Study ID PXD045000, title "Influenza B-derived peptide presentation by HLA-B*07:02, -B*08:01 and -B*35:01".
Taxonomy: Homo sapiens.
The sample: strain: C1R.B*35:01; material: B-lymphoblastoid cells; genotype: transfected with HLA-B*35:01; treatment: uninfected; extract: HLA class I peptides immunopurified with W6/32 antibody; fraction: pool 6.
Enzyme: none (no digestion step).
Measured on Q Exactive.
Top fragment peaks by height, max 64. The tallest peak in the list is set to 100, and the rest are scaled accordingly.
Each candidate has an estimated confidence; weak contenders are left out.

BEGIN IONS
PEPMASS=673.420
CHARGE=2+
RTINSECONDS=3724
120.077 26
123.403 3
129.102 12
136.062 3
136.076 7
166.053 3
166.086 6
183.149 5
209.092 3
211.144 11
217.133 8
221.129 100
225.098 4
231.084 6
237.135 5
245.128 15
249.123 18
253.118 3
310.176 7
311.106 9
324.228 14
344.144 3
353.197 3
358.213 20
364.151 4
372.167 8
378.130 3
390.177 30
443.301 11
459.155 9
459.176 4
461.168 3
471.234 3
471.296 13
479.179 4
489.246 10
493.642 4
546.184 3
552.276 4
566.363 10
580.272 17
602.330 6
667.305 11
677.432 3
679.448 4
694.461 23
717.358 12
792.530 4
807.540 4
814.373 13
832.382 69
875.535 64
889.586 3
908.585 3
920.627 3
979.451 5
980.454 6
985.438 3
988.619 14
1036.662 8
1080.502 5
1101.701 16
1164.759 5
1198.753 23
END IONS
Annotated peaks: [(136.08, "Imm-Y"), (217.13, "a2"), (245.13, "b2"), (310.18, "y2"), (324.23, "PLL internal"), (358.21, "b3"), (443.30, "a4"), (471.30, "b4"), (566.36, "PKVLQ internal"), (694.46, "PKVLQK internal"), (875.54, "y7"), (988.62, "y8"), (1036.66, "b9"), (1101.70, "y9"), (1164.76, "b10"), (1198.75, "y10")]
Peptide call: FPLLPKVLQKY (prob. 99%)
Mods: none
Calculated monoisotopic mass: 1344.8169 Da
Bonds covered: 6 of 10
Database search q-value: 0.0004
Protein match: E3 SUMO-protein ligase ZBED1 (ZBED1, O96006)
Residues: 598-608
Species: Homo sapiens
Order not shown by the fragments: P5-Q9